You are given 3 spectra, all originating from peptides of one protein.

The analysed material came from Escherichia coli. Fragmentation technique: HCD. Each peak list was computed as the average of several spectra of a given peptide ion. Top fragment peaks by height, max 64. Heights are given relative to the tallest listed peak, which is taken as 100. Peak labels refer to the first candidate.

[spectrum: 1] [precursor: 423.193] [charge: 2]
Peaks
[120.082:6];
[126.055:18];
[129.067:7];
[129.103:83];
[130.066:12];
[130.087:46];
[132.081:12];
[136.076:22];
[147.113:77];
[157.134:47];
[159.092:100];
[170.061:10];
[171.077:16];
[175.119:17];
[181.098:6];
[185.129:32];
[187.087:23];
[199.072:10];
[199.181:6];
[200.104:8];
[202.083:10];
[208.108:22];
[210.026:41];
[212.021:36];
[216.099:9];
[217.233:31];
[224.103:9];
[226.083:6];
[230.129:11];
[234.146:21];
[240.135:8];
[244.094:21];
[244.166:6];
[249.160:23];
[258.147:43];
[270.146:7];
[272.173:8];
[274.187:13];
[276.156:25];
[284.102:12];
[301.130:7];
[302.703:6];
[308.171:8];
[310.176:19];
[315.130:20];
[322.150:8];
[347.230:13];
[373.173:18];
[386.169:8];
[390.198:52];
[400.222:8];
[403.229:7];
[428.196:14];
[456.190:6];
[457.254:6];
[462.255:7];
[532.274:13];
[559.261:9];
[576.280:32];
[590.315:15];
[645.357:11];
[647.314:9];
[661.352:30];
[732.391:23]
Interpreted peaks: 147.113 -> y1, 276.156 -> y2, 390.198 -> y3, 576.280 -> y4, 647.314 -> y5, 199.072 -> b2, 456.190 -> b4, 129.103 -> y1-H2O, 130.087 -> y1-NH3, 258.147 -> y2-H2O, 373.173 -> y3-NH3, 171.077 -> a2, 428.196 -> a4, 159.092 -> imm W
Best candidate: E[Glu->pyro-Glu]SAWNEK 99%

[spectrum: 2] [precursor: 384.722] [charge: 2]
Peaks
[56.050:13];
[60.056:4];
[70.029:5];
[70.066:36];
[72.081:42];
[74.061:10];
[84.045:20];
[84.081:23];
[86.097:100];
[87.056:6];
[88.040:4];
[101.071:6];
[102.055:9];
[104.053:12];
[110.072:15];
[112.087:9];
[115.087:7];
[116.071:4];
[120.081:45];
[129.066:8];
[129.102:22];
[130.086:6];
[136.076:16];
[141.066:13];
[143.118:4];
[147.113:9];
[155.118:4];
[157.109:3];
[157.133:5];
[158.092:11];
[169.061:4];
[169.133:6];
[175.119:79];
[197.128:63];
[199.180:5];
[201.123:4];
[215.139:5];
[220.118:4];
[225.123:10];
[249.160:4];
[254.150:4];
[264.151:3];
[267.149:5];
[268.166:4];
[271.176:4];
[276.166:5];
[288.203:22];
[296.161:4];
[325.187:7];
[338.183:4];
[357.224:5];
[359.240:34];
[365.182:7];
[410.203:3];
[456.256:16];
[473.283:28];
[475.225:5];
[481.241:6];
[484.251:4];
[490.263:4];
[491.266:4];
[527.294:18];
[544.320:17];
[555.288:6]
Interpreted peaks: 175.119 -> y1, 288.203 -> y2, 359.240 -> y3, 473.283 -> y4, 544.320 -> y5, 225.123 -> b2, 296.161 -> b3, 410.203 -> b4, 481.241 -> b5, 157.109 -> y1-H2O, 158.092 -> y1-NH3, 271.176 -> y2-NH3, 456.256 -> y4-NH3, 527.294 -> y5-NH3, 264.151 -> y5-NH3++, 84.045 -> a1, 197.128 -> a2, 268.166 -> a3, 86.097 -> imm L/I, 87.056 -> imm N, 112.087 -> imm R-NH3
Best candidate: E[Glu->pyro-Glu]LANAIR 99%

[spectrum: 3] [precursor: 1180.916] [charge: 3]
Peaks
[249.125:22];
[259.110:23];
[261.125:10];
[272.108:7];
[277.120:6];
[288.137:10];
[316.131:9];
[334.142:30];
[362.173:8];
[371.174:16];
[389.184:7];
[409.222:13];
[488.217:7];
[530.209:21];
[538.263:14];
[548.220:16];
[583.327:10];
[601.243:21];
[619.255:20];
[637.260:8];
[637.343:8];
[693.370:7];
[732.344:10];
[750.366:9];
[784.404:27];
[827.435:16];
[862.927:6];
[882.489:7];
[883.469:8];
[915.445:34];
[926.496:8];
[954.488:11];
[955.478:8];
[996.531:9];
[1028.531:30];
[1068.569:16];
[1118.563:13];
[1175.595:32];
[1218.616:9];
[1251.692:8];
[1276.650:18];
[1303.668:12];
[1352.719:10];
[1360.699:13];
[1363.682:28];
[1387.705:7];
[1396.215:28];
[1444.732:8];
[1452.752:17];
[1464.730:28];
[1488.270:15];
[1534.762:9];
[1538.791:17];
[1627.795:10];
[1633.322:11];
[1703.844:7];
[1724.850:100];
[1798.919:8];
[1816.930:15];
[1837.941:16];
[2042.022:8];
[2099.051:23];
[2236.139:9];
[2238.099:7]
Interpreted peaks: 409.222 -> y3, 538.263 -> y4, 784.404 -> y6, 915.445 -> y7, 1028.531 -> y8, 1175.595 -> y9, 1276.650 -> y10, 1363.682 -> y11, 1464.730 -> y12, 1627.795 -> y13, 1724.850 -> y14, 862.927 -> y14++, 1837.941 -> y15, 2042.022 -> y17, 2099.051 -> y18, 1118.563 -> y19++, 1218.616 -> y21++, 1303.668 -> y23++, 1360.699 -> y24++, 1396.215 -> y25++, 1488.270 -> y27++, 1538.791 -> y28++, 277.120 -> b2, 334.142 -> b3, 1703.844 -> b17, 1816.930 -> b18, 261.125 -> y4-NH3++, 1387.705 -> y25-NH3++, 259.110 -> b2-H2O, 316.131 -> b3-H2O, 548.220 -> b5-H2O, 619.255 -> b6-H2O, 732.344 -> b7-H2O, 1798.919 -> b18-H2O, 249.125 -> a2, 362.173 -> int. PYT
Best candidate: EFGMTAIANGISLHGGFLPYTSTFLMFVEYAR 99%

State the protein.
Transketolase 1 (tktA, P27302).

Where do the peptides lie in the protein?
ELANAIR (6-12), ESAWNEK (304-310), EFGMTAIANGISLHGGFLPYTSTFLMFVEYAR (411-442).

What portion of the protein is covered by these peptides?
In residues: 46 of 663, or 7%.